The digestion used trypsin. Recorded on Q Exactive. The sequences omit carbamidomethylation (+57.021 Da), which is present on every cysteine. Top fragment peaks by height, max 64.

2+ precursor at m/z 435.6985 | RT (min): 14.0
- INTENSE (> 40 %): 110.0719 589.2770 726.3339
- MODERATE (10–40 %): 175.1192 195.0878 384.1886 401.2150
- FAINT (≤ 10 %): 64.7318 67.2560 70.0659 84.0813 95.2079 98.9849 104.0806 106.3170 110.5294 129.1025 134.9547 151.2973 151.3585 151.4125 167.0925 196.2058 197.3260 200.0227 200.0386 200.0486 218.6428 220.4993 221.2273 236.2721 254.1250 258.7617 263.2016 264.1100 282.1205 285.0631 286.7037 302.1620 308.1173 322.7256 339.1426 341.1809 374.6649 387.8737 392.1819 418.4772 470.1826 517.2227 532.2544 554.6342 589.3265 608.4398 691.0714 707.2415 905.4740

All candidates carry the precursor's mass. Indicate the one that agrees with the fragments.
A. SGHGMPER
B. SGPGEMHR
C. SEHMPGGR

A fits best. b and y ions matched to peaks: 9 for A, 3 for B and 2 for C.

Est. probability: 99%
Explained peaks:
589.2770	y5
110.0719	imm H
726.3339	y6
175.1192	y1
195.0878	internal GH
401.2150	y3
384.1886	y3-NH3
264.1100	b3-H2O
392.1819	y7++
70.0659	imm P
282.1205	b3
339.1426	b4
532.2544	y4
470.1826	b5
167.0925	internal GH-CO
254.1250	a3